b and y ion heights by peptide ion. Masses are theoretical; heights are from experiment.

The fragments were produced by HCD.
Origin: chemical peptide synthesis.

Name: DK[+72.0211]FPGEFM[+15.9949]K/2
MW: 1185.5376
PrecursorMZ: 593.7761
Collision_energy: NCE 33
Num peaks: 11
147.113 13 y1
294.148 13 y2
316.150 94 b2
362.670 7 y6(2+)
436.205 1 y7(2+)
441.217 12 y3
463.219 25 b3
570.259 2 y4
627.281 11 y5
724.333 100 y6
871.402 35 y7

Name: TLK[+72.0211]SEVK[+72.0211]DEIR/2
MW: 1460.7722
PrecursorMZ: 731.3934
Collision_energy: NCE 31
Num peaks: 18
175.119 43 y1
215.139 10 b2
288.203 93 y2
366.698 1 y5(2+)
415.255 13 b3
417.246 10 y3
502.287 3 b4
524.269 1 y8(2+)
532.273 14 y4
624.328 16 y9(2+)
631.330 2 b5
732.389 100 y5
831.457 10 y6
960.500 10 y7
1045.541 4 b8
1047.532 41 y8
1247.648 19 y9
1360.732 1 y10

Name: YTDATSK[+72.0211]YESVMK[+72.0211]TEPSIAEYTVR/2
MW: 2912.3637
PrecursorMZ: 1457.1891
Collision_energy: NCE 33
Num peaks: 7
175.119 45 y1
738.378 37 y6
1035.547 100 y9
1265.637 65 y11
1465.753 47 y12
1596.794 31 y13
1695.862 19 y14

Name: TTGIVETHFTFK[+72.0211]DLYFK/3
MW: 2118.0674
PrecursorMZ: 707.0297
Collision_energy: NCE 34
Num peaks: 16
147.113 70 y1
203.103 100 b2
260.124 28 b3
294.181 50 y2
457.245 50 y3
570.329 50 y4
685.356 40 y5
709.361 32 y10(2+)
873.940 51 y13(2+)
885.472 32 y6
958.993 79 y15(2+)
1032.540 27 y7
1133.588 81 y8
1280.656 84 y9
1417.715 27 y10
1518.763 27 y11

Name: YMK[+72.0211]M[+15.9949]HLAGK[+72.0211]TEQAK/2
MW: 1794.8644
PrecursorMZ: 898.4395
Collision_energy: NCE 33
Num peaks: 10
147.113 32 y1
218.150 27 y2
346.208 31 y3
495.227 44 b3
576.299 47 y5
779.321 42 b5
833.436 75 y7
904.473 100 y8
1017.557 53 y9
1154.616 75 y10

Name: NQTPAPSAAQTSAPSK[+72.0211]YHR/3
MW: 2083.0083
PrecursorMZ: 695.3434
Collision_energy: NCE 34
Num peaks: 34
175.119 27 y1
243.109 78 b2
312.178 7 y2
344.156 30 b3
430.225 22 y6(2+)
441.209 2 b4
465.743 2 y7(2+)
475.241 10 y3
512.246 4 b5
559.783 1 y9(2+)
623.812 2 y10(2+)
659.331 3 y11(2+)
675.357 3 y4
694.849 3 y12(2+)
696.331 39 b7
738.365 2 y13(2+)
762.389 7 y5
767.368 3 b8
786.892 50 y14(2+)
822.410 9 y15(2+)
859.442 100 y6
870.937 24 y16(2+)
921.461 10 y17(2+)
930.479 30 y7
966.464 2 b10
985.490 1 y18(2+)
1017.511 44 y8
1118.559 51 y9
1246.617 27 y10
1317.655 21 y11
1388.692 8 y12
1475.724 6 y13
1572.776 11 y14
1643.814 3 y15

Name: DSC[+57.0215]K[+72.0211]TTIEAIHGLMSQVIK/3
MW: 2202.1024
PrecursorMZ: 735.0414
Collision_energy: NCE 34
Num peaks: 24
147.113 44 y1
203.066 21 b2
244.166 3 y4(2+)
260.197 41 y2
359.265 9 y3
487.324 6 y4
506.784 55 y9(2+)
563.326 5 y10(2+)
574.356 15 y5
598.845 11 y11(2+)
663.366 19 y12(2+)
705.396 17 y6
719.908 18 y13(2+)
770.432 29 y14(2+)
818.480 17 y7
820.956 59 y15(2+)
875.502 94 y8
921.014 18 y16(2+)
1012.561 100 y9
1125.645 29 y10
1196.682 19 y11
1325.725 26 y12
1438.809 11 y13
1539.856 4 y14

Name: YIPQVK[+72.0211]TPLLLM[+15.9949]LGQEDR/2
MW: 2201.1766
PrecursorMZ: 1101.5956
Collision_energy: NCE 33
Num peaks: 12
175.119 28 y1
290.146 7 y2
604.269 10 y5
717.353 10 y6
864.388 13 y7
963.522 13 y16(2+)
977.472 15 y8
1203.640 8 y10
1300.693 100 y11
1401.741 41 y12
1601.857 29 y13
1700.925 15 y14

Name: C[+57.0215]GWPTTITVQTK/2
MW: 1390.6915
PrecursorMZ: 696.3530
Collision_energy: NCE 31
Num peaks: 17
147.113 44 y1
218.059 71 b2
248.160 7 y2
376.219 12 y3
404.139 68 b3
475.287 14 y4
494.787 7 y9(2+)
501.191 6 b4
576.335 27 y5
602.239 6 b5
689.419 8 y6
790.467 21 y7
891.515 13 y8
988.567 100 y9
1174.647 2 y10
1231.668 2 y11
1245.593 1 b11

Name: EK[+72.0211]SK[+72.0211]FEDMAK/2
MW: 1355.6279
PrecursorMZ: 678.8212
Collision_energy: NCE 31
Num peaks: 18
147.113 36 y1
218.150 25 y2
297.134 1 y5(2+)
330.166 25 b2
349.190 28 y3
370.668 1 y6(2+)
417.198 11 b3
464.217 32 y4
470.726 7 y7(2+)
514.242 5 y8(2+)
593.260 39 y5
614.300 7 y9(2+)
740.328 78 y6
764.383 2 b5
940.444 23 y7
1008.452 1 b7
1027.476 100 y8
1227.593 1 y9